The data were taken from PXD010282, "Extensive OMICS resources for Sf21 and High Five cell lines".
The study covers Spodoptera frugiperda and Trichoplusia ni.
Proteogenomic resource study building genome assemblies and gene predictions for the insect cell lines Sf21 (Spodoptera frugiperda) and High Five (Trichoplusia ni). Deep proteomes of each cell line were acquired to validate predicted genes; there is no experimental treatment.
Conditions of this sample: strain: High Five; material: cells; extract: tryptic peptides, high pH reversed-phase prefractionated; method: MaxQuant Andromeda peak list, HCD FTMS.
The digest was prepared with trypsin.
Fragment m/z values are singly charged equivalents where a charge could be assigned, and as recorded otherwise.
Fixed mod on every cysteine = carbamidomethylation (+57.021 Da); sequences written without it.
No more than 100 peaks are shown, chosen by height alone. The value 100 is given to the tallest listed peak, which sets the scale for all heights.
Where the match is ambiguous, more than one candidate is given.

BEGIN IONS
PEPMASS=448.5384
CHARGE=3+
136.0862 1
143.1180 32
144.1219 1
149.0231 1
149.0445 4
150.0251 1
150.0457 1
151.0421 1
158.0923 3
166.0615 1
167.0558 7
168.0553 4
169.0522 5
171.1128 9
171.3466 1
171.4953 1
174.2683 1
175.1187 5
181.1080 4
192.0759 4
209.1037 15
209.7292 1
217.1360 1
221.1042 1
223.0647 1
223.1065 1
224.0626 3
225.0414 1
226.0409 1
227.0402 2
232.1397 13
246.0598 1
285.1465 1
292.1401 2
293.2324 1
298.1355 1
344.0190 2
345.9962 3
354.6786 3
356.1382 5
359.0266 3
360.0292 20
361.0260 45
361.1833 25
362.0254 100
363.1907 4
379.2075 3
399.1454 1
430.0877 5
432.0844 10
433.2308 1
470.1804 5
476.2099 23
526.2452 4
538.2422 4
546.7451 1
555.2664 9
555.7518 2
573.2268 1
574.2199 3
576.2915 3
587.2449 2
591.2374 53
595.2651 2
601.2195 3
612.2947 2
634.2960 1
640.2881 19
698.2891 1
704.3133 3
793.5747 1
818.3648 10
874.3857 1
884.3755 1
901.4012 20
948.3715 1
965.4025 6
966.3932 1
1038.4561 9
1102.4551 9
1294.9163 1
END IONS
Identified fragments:
175.1187 → y1
232.1397 → y2
361.1833 → y3
476.2099 → y4
591.2374 → y5
704.3133 → y6
818.3648 → y7
965.4025 → y8
1102.4551 → y9
587.2449 → y10^2
171.1128 → b2
379.2075 → b4
526.2452 → b5
640.2881 → b6
158.0923 → y1-NH3
573.2268 → y5-H2O
901.4012 → y8-CH4SO
948.3715 → y8-NH3
1038.4561 → y9-CH4SO
576.2915 → b6-CH4SO
966.3932 → b9-NH3
143.1180 → a2
612.2947 → a6
181.1080 → internal-AH-CO
209.1037 → internal-AH
356.1382 → internal-AHM(ox)
399.1454 → internal-HM(ox)N
470.1804 → internal-AHM(ox)N
144.1219 → a2 13C
Putative peptide: AVAHM(ox)NIDDEGR
ID confidence: 0.99
PTMs: oxidation on M5 | Chemical formula: C53H86N18O21S | Calculated monoisotopic mass: 1342.5936 Da | Precursor mass error: -0.1 ppm | Cleavages seen: 10 of 11 | Source protein: Uncharacterized protein LOC113509034 isoform X3 (LOC113509034, A0A7E5X655) | Measured neutral mass: 1342.593 Da | Residues the ladder does not order: A1-V2